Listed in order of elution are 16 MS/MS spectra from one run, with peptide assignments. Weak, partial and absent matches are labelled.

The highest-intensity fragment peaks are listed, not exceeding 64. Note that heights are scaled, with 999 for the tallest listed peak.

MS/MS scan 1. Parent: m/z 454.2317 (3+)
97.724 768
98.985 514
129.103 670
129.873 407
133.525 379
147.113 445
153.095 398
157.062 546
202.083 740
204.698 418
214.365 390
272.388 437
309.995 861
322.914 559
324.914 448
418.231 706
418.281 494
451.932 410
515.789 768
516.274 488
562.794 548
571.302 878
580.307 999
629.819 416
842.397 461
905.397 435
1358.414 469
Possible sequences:
#1 SNENQNKKAAEK: strong
PTMs: none | Molecular formula: C54H93N19O22 | Precursor neutral mass: 1359.673 Da
Peak labels: y1 +K = 147.113, y4 +AAE = 418.231, y9++ = 515.789, y10++ +E = 580.307, b2 +SN = 202.083, y1-H2O = 129.103, y10-H2O++ = 571.302

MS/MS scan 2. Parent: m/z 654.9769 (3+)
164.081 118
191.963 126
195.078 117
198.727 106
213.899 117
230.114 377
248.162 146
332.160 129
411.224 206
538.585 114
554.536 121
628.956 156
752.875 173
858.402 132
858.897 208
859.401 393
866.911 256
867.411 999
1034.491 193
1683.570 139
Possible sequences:
#1 TQNDDQVKQDSERQGSK: weak
Precursor neutral mass: 1961.909 Da
Peak labels: y9 = 1034.491, y13++ = 752.875, y15++ +ND = 867.411, b2 +TQ = 230.114, y15-H2O++ = 858.402, y15-NH3++ = 858.897, y15-NH3++ M+1 = 859.401

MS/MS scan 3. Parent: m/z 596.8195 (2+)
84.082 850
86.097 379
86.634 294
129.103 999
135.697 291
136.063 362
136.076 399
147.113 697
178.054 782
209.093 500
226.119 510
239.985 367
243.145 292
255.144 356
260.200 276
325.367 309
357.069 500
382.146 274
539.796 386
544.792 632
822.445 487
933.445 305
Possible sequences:
#1 NKQEQAAYIK: strong
PTMs: none | Molecular formula: C52H85N15O17 | Precursor neutral mass: 1191.624 Da
Peak labels: y1 +K = 147.113, y2 +I = 260.200, y7 = 822.445, y9++ +KQ = 539.796, b2 +NK = 243.145, b8 = 933.445, y1-H2O = 129.103, b2-NH3 = 226.119, immonium K-NH3 = 84.082, immonium L/I = 86.097, immonium Y = 136.076

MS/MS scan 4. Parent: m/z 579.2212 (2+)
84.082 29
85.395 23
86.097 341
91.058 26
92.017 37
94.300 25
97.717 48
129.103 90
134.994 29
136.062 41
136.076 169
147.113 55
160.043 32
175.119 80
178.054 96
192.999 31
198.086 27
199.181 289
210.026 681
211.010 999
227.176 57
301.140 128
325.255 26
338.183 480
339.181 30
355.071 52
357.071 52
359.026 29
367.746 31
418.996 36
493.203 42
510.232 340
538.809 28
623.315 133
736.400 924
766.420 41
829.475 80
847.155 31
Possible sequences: none found
Precursor neutral mass: 1156.428 Da

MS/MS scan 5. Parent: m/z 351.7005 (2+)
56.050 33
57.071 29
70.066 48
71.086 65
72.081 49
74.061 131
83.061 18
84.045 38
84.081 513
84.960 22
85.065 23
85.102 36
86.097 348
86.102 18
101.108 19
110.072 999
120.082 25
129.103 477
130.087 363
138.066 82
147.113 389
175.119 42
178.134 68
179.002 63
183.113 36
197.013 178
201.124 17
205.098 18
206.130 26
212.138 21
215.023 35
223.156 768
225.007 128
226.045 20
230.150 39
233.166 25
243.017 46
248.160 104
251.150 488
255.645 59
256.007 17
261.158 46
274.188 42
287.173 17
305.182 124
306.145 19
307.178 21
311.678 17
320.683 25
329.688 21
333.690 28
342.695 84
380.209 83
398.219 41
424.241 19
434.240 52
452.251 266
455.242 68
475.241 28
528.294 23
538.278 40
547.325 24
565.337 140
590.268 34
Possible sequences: no reliable match
Precursor neutral mass: 701.386 Da

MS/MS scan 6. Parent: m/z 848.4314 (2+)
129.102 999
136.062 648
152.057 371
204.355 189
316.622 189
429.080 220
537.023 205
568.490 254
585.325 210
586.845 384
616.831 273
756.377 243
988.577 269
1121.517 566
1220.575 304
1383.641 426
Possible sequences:
#1 IAKYVTDTNENSGVGK: strong
PTMs: none | Molecular formula: C72H118N20O27 | Precursor neutral mass: 1694.848 Da
Peak labels: y11 = 1121.517, y12 +V = 1220.575, y13 +Y = 1383.641, y14++ +K = 756.377, y1-H2O = 129.102

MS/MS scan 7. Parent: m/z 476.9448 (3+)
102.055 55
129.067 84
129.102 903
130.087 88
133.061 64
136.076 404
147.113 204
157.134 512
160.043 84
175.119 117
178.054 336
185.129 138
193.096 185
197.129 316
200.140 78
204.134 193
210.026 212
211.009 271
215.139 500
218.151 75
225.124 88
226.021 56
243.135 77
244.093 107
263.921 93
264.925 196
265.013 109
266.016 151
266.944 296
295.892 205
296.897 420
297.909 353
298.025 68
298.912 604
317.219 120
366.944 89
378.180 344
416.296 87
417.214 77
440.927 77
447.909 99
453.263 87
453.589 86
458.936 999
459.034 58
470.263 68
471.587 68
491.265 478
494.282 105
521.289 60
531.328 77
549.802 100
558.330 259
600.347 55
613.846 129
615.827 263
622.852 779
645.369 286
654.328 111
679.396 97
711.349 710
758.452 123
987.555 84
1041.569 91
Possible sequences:
#1 ALETARNEKVIGK: strong
PTMs: none | Molecular formula: C61H109N19O20 | Precursor neutral mass: 1427.813 Da
Peak labels: y1 +K = 147.113, y2 +G = 204.134, y3 +I = 317.219, y10++ = 558.330, y11++ +E = 622.852, y12++ +L = 679.396, y12+++ = 453.263, b2 +AL = 185.129, y1-H2O = 129.102, y1-NH3 = 130.087, y11-H2O++ = 613.846, a2 = 157.134, immonium E = 102.055

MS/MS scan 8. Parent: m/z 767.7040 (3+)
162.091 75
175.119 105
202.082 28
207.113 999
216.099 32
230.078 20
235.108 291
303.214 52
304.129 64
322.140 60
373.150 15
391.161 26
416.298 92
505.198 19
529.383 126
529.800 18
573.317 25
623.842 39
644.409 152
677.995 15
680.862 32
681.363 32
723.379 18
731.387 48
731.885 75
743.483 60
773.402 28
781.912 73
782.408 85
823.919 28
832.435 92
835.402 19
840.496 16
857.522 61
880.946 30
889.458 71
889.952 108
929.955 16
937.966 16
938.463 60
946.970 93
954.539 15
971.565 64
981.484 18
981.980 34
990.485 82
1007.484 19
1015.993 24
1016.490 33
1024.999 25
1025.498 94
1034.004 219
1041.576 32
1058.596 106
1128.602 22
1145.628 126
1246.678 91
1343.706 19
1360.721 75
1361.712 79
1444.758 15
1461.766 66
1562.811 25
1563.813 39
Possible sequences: no peptide assigned
Precursor neutral mass: 2300.090 Da

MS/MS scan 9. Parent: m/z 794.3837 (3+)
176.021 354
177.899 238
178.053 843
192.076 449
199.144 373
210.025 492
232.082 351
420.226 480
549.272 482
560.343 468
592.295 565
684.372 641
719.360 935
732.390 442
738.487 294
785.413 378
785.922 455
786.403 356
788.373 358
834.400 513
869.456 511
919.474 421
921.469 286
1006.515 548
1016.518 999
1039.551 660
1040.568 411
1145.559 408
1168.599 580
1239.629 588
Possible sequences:
#1 TNKDESVEKNTESTVEETNVK: weak
Precursor neutral mass: 2380.129 Da
Peak labels: y6 = 719.360, y8 +TV = 919.474, y9 +S = 1006.515, b10 = 1145.559, prec-H2O+++ = 788.373

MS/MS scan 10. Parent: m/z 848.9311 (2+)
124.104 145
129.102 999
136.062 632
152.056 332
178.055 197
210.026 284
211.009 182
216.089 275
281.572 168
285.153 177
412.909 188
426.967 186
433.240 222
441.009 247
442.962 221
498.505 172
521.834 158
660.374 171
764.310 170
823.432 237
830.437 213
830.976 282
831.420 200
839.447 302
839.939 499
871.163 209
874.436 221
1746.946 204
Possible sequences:
#1 SSKSGDQAIYNITGQK: weak
Precursor neutral mass: 1695.848 Da
Peak labels: y4 = 433.240, y6 +NI = 660.374, y7 +Y = 823.432, b9 = 874.436, y1-H2O = 129.102, b3-H2O = 285.153, prec-H2O++ = 839.939

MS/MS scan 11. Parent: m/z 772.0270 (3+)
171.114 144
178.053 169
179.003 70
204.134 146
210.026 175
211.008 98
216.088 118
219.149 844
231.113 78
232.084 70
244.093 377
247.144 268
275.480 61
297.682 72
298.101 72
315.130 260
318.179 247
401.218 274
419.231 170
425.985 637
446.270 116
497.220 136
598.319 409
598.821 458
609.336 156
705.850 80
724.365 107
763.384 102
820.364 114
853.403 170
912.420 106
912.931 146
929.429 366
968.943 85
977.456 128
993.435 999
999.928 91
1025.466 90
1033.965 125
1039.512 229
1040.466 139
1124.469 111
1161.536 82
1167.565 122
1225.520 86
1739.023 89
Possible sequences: no reliable match
Precursor neutral mass: 2313.059 Da
Seems to contain ions of: FVNEALDNNEQSVEDYKNGK, charge 3, m/z 771.69; its peaks: y2 = 204.134, b2 = 247.144, y3 = 318.179, y4 = 446.270, y5 = 609.336, y6 = 724.365, y7 = 853.403, y9 = 1039.512, y10 = 1167.565

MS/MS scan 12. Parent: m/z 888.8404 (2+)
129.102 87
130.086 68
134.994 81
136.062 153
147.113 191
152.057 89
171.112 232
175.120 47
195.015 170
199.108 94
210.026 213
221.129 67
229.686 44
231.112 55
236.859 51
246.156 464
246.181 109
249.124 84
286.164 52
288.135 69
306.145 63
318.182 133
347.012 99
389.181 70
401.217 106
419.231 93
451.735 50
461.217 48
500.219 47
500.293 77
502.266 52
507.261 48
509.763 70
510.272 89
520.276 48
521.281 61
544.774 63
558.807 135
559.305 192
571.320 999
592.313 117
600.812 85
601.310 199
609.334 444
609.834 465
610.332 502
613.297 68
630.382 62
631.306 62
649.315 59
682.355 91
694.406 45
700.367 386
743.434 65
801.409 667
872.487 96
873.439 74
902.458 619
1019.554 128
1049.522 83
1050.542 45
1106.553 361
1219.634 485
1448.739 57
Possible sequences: no confident match
Precursor neutral mass: 1775.666 Da

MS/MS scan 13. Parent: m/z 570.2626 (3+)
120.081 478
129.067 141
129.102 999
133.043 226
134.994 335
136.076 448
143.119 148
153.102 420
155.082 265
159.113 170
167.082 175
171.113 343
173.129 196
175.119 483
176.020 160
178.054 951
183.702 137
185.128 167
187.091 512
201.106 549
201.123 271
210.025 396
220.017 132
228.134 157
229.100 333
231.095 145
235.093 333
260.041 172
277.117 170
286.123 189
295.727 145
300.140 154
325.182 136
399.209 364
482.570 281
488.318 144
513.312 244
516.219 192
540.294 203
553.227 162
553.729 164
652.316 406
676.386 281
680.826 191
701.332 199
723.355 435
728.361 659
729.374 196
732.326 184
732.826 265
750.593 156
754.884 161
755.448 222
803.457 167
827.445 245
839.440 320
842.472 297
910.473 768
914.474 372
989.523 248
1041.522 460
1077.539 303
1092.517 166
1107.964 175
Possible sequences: no peptide assigned
Precursor neutral mass: 1707.766 Da

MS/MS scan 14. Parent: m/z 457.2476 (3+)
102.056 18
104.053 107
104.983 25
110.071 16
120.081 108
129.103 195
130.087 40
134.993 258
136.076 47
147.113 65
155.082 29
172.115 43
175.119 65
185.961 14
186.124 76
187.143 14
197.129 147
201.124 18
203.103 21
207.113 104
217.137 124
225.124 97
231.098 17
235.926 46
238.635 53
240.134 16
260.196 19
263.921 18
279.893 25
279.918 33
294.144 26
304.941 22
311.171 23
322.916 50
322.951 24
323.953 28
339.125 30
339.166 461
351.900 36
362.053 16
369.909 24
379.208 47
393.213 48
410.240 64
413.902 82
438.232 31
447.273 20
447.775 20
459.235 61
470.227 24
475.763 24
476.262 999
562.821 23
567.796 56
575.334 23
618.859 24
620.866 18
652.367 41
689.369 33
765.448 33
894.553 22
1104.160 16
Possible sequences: not identified
Precursor neutral mass: 1368.721 Da

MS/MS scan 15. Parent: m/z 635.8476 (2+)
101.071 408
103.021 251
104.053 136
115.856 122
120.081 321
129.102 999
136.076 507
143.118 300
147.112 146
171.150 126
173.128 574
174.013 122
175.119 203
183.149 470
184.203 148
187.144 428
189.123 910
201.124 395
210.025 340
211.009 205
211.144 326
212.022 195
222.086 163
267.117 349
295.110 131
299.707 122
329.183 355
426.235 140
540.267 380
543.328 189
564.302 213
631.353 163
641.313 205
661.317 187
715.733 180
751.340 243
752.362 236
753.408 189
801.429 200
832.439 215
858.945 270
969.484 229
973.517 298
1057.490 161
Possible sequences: not identified
Precursor neutral mass: 1269.681 Da

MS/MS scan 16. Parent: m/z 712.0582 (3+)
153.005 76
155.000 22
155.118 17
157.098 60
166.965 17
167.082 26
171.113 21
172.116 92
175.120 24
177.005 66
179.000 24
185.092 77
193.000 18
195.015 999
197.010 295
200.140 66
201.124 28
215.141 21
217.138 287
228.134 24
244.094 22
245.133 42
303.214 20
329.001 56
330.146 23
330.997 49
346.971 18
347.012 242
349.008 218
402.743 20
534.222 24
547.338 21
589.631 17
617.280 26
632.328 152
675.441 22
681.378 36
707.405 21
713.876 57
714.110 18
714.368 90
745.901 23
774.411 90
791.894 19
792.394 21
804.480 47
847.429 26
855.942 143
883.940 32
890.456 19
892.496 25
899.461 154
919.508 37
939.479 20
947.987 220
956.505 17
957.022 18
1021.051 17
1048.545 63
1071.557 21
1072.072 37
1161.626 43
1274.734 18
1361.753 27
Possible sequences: unassigned
Precursor neutral mass: 2133.153 Da

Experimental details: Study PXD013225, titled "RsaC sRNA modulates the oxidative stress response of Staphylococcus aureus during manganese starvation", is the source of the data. Derived from Staphylococcus aureus. The study examines how the atypical small RNA RsaC of Staphylococcus aureus controls the oxidative stress response, manganese import and nutritional immunity. Label-free proteomics compared cytoplasmic proteins of tested strains grown for 6 h in BHI or in manganese-depleted (chelex-treated) BHI with or without added MnCl2. The sample: material: cytoplasmic proteins; method: label-free nanoLC-MS/MS. The peptides result from digestion with trypsin.